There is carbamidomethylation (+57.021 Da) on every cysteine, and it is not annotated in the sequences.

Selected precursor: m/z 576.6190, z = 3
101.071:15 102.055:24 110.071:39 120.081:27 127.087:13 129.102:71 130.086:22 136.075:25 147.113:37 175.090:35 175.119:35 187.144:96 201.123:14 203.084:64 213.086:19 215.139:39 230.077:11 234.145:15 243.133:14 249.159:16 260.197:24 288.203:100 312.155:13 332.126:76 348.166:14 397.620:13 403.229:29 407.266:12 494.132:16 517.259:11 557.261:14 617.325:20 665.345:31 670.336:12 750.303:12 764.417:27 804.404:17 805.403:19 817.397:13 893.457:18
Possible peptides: {"TLKEDTM[+15.9949]EVEEFLK": "99%"}
Modified residues: oxidation on M7
Molecular formula: C75H122N16O28S
Calculated mass: 1726.8335 Da
Error: +1.0 ppm
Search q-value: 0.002
Matched peaks: 102.055 [imm E]; 120.081 [imm F]; 129.102 [y1-H2O]; 130.086 [y1-NH3]; 147.113 [y1]; 187.144 [a2]; 215.139 [b2]; 260.197 [y2]; 407.266 [y3]; 665.345 [y5]; 670.336 [b6-H2O]; 764.417 [y6]; 893.457 [y7]

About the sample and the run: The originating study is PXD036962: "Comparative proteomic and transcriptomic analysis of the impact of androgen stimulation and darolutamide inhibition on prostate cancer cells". Species sampled: Homo sapiens. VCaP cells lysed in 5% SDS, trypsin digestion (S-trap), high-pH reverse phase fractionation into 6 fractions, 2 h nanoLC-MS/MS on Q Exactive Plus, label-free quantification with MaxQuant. Conditions of this sample: strain: VCaP; material: prostate cancer cell line. Proteins were subjected to digestion with trypsin. MS2 spectra: HCD, acquired on Q Exactive Plus.